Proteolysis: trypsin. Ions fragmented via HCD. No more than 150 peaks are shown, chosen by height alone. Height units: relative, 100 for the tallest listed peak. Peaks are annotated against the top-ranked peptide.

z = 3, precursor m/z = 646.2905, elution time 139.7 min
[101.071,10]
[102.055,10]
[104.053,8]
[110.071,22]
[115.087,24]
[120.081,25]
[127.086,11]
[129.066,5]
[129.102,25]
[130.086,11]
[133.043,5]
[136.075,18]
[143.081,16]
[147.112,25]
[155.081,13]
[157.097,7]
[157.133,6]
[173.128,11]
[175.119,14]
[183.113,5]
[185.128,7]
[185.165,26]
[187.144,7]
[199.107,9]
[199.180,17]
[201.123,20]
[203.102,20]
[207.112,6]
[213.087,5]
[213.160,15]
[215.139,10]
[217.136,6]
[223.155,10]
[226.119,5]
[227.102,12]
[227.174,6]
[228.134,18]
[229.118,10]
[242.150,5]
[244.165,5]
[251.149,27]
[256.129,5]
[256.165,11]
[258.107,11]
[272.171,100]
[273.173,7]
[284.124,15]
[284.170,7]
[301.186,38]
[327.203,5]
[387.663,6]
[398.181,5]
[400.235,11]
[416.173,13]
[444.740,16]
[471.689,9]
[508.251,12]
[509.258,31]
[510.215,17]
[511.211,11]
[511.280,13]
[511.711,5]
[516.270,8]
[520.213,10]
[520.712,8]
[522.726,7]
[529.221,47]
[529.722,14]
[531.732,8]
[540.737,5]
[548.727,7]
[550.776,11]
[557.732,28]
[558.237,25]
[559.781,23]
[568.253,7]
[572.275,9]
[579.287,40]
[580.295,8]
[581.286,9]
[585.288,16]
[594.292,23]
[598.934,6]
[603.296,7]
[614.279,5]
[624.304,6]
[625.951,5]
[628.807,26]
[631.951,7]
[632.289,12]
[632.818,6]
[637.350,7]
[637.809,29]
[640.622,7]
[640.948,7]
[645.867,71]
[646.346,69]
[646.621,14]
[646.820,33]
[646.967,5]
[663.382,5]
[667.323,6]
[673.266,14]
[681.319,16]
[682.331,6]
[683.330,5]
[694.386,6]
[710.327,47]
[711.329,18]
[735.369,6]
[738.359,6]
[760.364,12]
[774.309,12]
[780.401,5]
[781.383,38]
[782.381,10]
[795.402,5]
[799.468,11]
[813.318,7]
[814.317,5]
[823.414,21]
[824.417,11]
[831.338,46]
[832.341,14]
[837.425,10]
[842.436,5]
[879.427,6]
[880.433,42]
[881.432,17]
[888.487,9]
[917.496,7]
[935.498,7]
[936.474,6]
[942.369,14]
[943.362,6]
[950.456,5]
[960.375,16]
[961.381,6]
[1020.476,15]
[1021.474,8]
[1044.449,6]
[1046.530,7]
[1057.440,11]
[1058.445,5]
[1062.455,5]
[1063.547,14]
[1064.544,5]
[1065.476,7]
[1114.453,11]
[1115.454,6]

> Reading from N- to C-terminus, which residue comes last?
Residue: lysine (K).

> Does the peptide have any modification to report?
Yes. Modification list: carbamylation on the N-terminus and carbamidomethylation on C15.

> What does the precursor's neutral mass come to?
The calculation (m/z − 1.00728) × 3 returns 1935.850 Da.

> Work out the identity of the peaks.
  147.112 y1 +K
  284.170 y2 +H
  673.266 y5 +DNC(cam)
  387.663 y6++ +T
  831.338 y7 +G
  416.173 y7++
  960.375 y8 +E
  1057.440 y9 +P
  529.221 y9++
  1114.453 y10 +G
  557.732 y10++
  614.279 y11++ +I
  598.934 y16+++
  143.081 b1 +(carb)-V
  256.165 b2 +L
  508.251 b4 +DH
  579.287 b5 +A
  710.327 b6 +M
  823.414 b7 +I
  880.433 b8 +G
  129.102 y1-H2O
  130.086 y1-NH3
  942.369 y8-H2O
  471.689 y8-H2O++
  520.213 y9-H2O++
  548.727 y10-H2O++
  115.087 a1
  682.331 a6
  640.622 precursor-NH3+++
  284.124 GPE internal
  102.055 imm E
  104.053 imm M
  110.071 imm H
  133.043 imm C(cam)
  520.712 y9-H2O++ 13C
  529.722 y9++ 13C
  558.237 y10++ 13C
  580.295 b5 13C
  683.330 a6 13C
  711.329 b6 13C
  824.417 b7 13C
  832.341 y7 13C
  881.432 b8 13C
  961.381 y8 13C
  1058.445 y9 13C
  1115.454 y10 13C

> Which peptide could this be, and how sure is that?
1. (carb)-VLDHAMIGPEGTDNC(cam)HK [99%]